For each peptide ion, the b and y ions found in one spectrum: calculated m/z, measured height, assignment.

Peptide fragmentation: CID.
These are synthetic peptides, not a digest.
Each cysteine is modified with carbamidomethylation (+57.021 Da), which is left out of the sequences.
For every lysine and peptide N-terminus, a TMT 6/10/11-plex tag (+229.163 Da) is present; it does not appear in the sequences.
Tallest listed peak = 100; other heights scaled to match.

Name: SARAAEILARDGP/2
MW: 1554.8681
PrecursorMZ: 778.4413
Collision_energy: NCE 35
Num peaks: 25
317.202 1 b1
408.232 2 b6^2
444.220 1 y4
464.774 1 b7^2
515.257 1 y5
521.316 5 b8^2
544.340 3 b3
556.835 4 b9^2
584.825 1 y11^2
615.378 1 b4
620.344 3 y12^2
628.341 3 y6
634.885 17 b10^2
686.415 3 b5
692.399 100 b11^2
720.910 12 b12^2
741.425 13 y7
815.457 13 b6
870.468 1 y8
928.541 2 b7
941.505 3 y9
1012.542 7 y10
1041.625 3 b8
1112.662 4 b9
1383.791 1 b11

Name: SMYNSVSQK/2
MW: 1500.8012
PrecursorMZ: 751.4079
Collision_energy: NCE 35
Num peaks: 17
317.202 27 b1
376.276 40 y1
448.243 34 b2
504.334 22 y2
591.366 100 y3
593.310 6 y8^2
611.306 36 b3
690.435 32 y4
725.349 41 b4
777.467 40 y5
812.381 41 b5
891.510 53 y6
911.449 48 b6
998.481 23 b7
1054.573 46 y7
1126.540 19 b8
1185.614 26 y8

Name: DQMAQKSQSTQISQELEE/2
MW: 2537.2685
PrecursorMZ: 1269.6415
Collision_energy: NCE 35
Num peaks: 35
390.187 2 y3
473.256 4 b2
519.230 2 y4
604.296 5 b3
647.288 2 y5
675.333 6 b4
731.890 3 b9^2
734.320 4 y6
782.414 4 b10^2
803.392 4 b5
846.443 37 b11^2
847.404 5 y7
902.985 39 b12^2
932.479 5 y14^2
946.501 14 b13^2
967.997 18 y15^2
975.463 2 y8
1010.530 17 b14^2
1033.517 5 y16^2
1075.052 49 b15^2
1076.511 8 y9
1097.547 10 y17^2
1131.594 57 b16^2
1160.650 13 b6
1163.543 33 y10
1196.115 100 b17^2
1247.682 26 b7
1375.740 26 b8
1462.772 8 b9
1563.820 2 b10
1691.879 9 b11
1735.891 5 y13
1804.963 7 b12
1891.995 2 b13
1934.987 3 y15